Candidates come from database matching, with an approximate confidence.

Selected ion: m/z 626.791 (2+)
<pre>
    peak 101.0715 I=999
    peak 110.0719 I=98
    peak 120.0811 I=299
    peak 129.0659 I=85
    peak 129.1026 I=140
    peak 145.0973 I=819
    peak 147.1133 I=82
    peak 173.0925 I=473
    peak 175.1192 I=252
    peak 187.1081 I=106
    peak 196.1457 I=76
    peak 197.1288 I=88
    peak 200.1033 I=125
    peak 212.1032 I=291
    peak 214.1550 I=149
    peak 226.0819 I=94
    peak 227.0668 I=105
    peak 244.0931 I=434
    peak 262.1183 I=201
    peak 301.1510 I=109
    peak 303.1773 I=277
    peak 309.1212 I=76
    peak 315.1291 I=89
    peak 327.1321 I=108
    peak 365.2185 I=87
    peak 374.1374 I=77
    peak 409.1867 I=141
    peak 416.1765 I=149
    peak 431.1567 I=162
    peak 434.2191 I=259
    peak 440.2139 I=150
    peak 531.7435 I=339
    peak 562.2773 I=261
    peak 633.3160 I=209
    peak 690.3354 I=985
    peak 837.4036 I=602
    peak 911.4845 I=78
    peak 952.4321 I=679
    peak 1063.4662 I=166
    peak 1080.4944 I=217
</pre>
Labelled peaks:
175.1192 y1
303.1773 y3
434.2191 y4
562.2773 y5
633.3160 y6
690.3354 y7
837.4036 y8
952.4321 y9
1080.4944 y10
173.0925 b2
301.1510 b3
416.1765 b4
1063.4662 y10-NH3
531.7435 y10-H2O++
145.0973 a2
129.0659 int GA
200.1033 int AQ
244.0931 int QD
315.1291 int AQD
101.0715 immonium Q
120.0811 immonium F
Candidate: TAQDFGAQMGAR (firm, 99%)
Explained intensity: 77%
Backbone bonds with an ion: 9 of 11
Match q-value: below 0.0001
Order taken from the database: T1-A2, G10-A11

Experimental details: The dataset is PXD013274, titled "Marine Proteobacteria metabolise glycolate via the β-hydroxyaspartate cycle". The biological material was derived from Paracoccus denitrificans PD1222. Mid-exponential cells in minimal medium with succinate or glycolate; SDS lysis with heat and sonication, TCEP reduction, iodoacetamide alkylation, SP3 cleanup, trypsin digestion, C18 desalting; LC-MS/MS on Q Exactive. Sample details: strain: PD1222; material: cells; time: mid-exponential phase; extract: SDS lysate, tryptic peptides (SP3). Proteins were digested with trypsin. What were the spectra measured on? Q Exactive.